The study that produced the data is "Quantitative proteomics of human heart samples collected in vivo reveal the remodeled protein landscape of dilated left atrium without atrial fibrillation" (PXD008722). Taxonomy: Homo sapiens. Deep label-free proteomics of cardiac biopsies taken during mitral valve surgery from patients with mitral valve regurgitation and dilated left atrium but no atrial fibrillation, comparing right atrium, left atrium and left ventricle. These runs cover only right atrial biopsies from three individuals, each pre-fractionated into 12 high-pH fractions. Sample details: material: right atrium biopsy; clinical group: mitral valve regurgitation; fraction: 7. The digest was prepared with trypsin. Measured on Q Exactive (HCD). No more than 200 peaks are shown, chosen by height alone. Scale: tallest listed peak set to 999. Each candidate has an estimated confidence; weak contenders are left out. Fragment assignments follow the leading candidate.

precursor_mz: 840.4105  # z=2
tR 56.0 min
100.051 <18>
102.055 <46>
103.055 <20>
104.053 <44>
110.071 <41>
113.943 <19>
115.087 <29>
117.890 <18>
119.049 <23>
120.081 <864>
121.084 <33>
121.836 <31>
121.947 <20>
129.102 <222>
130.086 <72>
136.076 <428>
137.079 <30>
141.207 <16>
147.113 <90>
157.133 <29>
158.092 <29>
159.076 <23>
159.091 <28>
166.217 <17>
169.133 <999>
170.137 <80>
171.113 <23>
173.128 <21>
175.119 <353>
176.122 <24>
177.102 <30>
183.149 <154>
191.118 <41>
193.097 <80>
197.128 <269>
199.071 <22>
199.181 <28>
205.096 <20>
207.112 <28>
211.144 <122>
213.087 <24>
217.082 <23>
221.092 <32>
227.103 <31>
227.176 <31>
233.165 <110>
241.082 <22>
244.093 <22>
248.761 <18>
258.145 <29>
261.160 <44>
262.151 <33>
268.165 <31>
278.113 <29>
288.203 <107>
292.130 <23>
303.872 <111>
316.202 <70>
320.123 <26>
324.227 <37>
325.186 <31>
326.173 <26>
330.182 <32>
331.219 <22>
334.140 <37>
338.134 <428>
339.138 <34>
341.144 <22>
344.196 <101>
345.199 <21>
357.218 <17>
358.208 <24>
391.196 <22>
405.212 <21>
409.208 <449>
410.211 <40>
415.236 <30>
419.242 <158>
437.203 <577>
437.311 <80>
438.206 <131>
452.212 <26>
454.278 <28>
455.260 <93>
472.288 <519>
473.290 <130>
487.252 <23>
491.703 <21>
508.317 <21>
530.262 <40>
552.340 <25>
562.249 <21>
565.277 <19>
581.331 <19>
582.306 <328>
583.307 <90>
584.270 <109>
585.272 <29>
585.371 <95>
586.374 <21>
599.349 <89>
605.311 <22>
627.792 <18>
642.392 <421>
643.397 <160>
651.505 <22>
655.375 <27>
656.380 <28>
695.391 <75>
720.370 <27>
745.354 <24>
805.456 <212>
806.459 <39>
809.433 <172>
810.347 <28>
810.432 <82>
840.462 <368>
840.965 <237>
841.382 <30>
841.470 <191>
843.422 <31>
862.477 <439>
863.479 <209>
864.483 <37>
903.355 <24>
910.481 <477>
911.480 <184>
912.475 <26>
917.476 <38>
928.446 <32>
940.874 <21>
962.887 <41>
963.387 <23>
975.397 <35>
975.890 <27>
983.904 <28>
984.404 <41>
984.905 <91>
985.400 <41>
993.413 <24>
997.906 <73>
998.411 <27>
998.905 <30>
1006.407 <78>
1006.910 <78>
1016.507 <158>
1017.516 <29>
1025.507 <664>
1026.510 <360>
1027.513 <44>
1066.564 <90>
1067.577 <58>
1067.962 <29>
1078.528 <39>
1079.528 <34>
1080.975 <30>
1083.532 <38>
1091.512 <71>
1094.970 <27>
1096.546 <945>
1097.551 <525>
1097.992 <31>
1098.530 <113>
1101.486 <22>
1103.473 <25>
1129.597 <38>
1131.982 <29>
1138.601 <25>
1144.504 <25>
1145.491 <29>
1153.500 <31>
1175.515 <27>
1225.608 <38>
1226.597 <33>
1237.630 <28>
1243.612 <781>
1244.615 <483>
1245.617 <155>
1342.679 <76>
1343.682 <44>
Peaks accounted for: 175.119 [y(1)]; 288.203 [y(2)]; 419.242 [y(3)]; 582.306 [y(4)]; 695.391 [y(5)]; 809.433 [y(6)]; 910.481 [y(7)]; 1025.507 [y(8)]; 1096.546 [y(9)]; 1243.612 [y(10)]; 1342.679 [y(11)]; 720.370 [y(12)++]; 241.082 [b(2)]; 338.134 [b(3)]; 437.203 [b(4)]; 584.270 [b(5)]; 158.092 [y(1)-NH3]; 565.277 [y(4)-NH3]; 1078.528 [y(9)-H2O]; 1225.608 [y(10)-H2O]; 320.123 [b(3)-H2O]; 213.087 [a(2)]; 409.208 [a(4)]; 169.133 [int(PV-CO)]; 197.128 [int(PV)]; 199.071 [int(DT-H2O)]; 217.082 [int(DT)]; 227.103 [int(EP)]; 326.173 [int(EPV)]; 334.140 [int(FAD)]; 344.196 [int(PVF)]; 391.196 [int(NIY)]; 415.236 [int(PVFA)]; 530.262 [int(PVFAD)]; 102.055 [Imm-E]; 104.053 [Imm-M]; 120.081 [Imm-F]; 136.076 [Imm-Y]; 121.084 [Imm-F isotope]; 137.079 [Imm-Y isotope]; 170.137 [int(PV-CO) isotope]; 176.122 [y(1) isotope]; 339.138 [b(3) isotope]; 345.199 [int(PVF) isotope]; 410.211 [a(4) isotope]; 438.206 [b(4) isotope]; 583.307 [y(4) isotope]; 585.272 [b(5) isotope]; 810.432 [y(6) isotope]; 911.480 [y(7) isotope]; 912.475 [y(7) 2nd isotope]; 1026.510 [y(8) isotope]; 1027.513 [y(8) 2nd isotope]; 1079.528 [y(9)-H2O isotope]; 1097.551 [y(9) isotope]; 1244.615 [y(10) isotope]; 1245.617 [y(10) 2nd isotope]; 1343.682 [y(11) isotope]
Leading candidate: [-17.0265]-QEPVFADTNIYMLR (confidence 99%)
Molecular formula: C76H114N18O23S | Calculated mass: 1678.8025 Da | Share of listed intensity explained: 60% | Bonds covered: 12 of 13 | Taxon: Homo sapiens | Observed mass: 1678.806 Da | Residues whose order the peaks leave open: Q1-E2